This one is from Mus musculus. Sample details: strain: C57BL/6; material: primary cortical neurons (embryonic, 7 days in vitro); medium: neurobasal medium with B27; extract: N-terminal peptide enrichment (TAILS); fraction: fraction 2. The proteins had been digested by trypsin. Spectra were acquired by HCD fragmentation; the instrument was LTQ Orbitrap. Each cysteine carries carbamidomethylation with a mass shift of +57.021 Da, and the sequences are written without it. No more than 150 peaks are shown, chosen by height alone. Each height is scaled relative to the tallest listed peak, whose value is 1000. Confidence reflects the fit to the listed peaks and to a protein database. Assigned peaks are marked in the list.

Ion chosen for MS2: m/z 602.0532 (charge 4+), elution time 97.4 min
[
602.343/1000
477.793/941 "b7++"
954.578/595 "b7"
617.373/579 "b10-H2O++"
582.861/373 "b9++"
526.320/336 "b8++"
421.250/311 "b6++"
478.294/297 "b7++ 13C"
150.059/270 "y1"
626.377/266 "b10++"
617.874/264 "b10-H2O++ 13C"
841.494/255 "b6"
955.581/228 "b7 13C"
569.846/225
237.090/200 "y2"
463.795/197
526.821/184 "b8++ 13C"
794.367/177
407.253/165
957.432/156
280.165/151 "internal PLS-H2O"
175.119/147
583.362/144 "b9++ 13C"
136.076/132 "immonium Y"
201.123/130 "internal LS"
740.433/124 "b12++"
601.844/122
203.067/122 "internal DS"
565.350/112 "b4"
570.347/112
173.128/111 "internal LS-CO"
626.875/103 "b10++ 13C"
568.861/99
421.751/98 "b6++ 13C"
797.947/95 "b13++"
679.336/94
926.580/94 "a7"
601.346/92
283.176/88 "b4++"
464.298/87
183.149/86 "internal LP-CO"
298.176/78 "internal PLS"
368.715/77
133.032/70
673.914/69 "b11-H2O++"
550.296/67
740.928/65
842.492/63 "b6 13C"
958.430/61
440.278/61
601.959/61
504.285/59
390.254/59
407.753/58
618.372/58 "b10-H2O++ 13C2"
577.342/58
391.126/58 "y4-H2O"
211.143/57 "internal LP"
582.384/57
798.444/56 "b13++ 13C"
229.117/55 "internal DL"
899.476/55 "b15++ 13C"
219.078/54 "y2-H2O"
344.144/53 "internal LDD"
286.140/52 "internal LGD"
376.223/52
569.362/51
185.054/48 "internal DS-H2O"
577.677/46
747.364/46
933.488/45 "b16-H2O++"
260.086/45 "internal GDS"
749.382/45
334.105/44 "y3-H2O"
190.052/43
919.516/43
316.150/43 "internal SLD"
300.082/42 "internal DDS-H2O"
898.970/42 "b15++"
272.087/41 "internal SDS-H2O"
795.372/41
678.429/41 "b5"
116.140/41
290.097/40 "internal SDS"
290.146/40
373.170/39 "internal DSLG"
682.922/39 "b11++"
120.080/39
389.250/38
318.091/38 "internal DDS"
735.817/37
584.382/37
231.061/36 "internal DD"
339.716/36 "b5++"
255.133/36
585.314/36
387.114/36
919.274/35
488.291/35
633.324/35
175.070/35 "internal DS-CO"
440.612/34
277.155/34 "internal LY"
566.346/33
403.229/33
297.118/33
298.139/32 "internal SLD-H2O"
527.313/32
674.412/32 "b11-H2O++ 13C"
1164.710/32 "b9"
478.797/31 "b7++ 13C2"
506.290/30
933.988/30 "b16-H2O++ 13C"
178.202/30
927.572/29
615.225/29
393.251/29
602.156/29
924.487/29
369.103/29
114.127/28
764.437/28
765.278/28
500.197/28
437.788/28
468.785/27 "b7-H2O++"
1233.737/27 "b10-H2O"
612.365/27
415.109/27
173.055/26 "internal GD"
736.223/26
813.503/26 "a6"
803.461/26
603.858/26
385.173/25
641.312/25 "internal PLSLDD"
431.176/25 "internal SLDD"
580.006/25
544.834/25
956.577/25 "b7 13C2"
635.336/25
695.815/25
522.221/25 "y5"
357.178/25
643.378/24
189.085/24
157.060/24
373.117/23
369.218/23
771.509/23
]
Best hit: [Dimethyl]-KHK[Dimethyl]DLYLPLSLDDSDSLGDSM (85%) or another sequence or form (15%)
Modified residues: dimethylation on the N-terminus and dimethylation on K3 | Monoisotopic mass: 2404.1832 Da | Matched intensity: 62% | Order not shown by the fragments: K1-D4, S14-D15, L17-D19